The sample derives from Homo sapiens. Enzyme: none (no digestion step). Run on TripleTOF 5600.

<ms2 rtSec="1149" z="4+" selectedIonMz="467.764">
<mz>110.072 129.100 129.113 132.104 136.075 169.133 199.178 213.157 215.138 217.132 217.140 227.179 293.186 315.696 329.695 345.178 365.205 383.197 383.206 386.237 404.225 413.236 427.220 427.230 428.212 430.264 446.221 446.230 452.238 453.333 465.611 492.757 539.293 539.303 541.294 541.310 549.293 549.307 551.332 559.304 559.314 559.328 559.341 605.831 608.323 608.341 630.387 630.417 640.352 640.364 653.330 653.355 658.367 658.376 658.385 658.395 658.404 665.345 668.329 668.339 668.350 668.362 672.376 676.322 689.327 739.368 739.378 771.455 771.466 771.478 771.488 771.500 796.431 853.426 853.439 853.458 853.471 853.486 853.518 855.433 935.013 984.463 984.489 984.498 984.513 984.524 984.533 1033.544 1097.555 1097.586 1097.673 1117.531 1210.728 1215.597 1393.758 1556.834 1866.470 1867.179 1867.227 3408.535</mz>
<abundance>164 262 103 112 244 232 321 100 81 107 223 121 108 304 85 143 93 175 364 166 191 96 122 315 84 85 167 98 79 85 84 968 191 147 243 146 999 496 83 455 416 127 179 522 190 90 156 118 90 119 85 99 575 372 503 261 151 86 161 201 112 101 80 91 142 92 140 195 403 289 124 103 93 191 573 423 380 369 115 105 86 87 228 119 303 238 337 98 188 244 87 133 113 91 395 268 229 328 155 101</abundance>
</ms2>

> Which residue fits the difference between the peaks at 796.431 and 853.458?
The peaks are 57.027 apart, matching glycine (G) with residue mass 57.021.

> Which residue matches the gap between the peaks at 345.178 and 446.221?
The difference is 101.043, which corresponds to threonine (T), residue mass 101.048.

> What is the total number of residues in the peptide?
Length: 18 residues.

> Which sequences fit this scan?
TDKTLVLLMGKEGVHGGL (confident, 99%)

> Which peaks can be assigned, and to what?
110.07 imm. H
132.10 y1
329.70 b6++
345.18 b3
383.21 y4
386.24 b7++
404.23 y12+++
427.23 y9++
428.21 b4-H2O
446.22 b4
492.76 y10++
539.29 y6
541.29 b5-H2O
549.29 y11++
551.33 y16+++
559.30 b5
605.83 y12++
630.39 a6
640.36 b6-H2O
658.38 b6
668.34 y7
771.47 b7
796.43 y8
853.46 y9
984.49 y10
1097.59 y11

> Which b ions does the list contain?
b3, b4, b5, b6 and b7.

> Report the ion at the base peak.
m/z 549.293 corresponds to y11++, i.e. the last 11 residues (LMGKEGVHGGL), charge 2+.